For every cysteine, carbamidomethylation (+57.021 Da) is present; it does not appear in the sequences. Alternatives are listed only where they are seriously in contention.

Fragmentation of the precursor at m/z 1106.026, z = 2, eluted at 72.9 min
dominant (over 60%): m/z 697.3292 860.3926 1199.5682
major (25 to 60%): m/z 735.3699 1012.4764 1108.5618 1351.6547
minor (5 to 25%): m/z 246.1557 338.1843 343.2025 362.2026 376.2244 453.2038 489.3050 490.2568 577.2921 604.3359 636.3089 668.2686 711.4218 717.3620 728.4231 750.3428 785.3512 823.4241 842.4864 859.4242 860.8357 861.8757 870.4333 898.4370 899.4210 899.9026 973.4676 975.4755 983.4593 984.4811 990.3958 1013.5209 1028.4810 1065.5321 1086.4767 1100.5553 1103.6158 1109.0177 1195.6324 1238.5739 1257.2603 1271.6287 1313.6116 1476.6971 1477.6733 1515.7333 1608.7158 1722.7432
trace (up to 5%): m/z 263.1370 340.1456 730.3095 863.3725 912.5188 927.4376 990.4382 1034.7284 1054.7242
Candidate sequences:
  VYILDMYNPEIYPFDYR	99%
Chemical formula: C106H147N21O29S; Theoretical neutral mass: 2210.0394 Da; Intensity explained: 62%; Cleavages seen: 12 of 16; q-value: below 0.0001; Measured neutral mass: 2210.037 Da
Fragment matches:
  263.1370 b2
  338.1843 y2
  376.2244 b3
  453.2038 y3
  489.3050 b4
  604.3359 b5
  697.3292 y5
  717.3620 b6-H2O
  735.3699 b6
  860.3926 y6
  861.8757 y13^2+
  898.4370 b7
  973.4676 y7
  984.4811 a8
  1012.4764 b8
  1199.5682 y9
  1238.5739 b10
  1313.6116 y10
  1351.6547 b11
  1476.6971 y11
  1722.7432 y13
Likely interfering peptide: QEQM(ox)SSIVSNLNLLEQVGEMNQVFSQSQK/3 at m/z 1104.54, with y3 362.2026, y5 577.2921, y7 823.4241, y9 1065.5321

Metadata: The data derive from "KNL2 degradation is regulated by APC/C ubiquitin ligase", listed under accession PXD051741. Derived from Arabidopsis thaliana. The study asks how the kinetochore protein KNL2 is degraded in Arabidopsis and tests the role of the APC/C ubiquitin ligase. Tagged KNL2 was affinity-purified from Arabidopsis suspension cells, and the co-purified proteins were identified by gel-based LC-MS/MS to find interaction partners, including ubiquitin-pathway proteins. Recorded for this sample: extract: IgG bead affinity purification, in-gel tryptic digest. Protease used: trypsin. Spectra were acquired on maXis.